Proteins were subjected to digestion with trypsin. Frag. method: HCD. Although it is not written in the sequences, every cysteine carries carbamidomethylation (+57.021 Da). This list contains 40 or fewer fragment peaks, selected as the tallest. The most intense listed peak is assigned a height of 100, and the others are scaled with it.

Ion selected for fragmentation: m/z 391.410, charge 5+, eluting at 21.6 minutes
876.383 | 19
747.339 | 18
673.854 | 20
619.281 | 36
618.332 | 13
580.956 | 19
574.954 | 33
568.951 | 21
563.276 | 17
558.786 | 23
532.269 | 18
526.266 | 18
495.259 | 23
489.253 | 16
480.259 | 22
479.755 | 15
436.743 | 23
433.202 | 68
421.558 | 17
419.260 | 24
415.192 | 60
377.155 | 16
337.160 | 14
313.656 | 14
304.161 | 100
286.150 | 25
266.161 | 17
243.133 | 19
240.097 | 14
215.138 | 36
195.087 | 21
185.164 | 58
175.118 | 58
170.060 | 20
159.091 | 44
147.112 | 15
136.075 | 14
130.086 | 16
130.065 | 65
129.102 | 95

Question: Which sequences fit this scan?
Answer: VLEQHKLTKEQWEER
Estimated confidence: high, 99%

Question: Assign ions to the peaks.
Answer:
304.161: y2
433.202: y3
415.192: y3-H2O
175.118: y1
185.164: a2
159.091: imm. W
619.281: y4
215.138: internal LT
286.150: y2-H2O
495.259: y11³⁺
673.854: y10²⁺
580.956: y13³⁺
876.383: y6
243.133: internal LE
747.339: y5
266.161: internal HK

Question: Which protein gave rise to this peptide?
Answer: Radixin (RDX, P35241), residues 157 to 171.

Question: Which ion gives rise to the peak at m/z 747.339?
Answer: The peak at m/z 747.339 is y5: the last 5 residues (QWEER), charge 1+.

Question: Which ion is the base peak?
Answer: The m/z 304.161 peak is y2, meaning the last 2 residues (ER), charge 1+.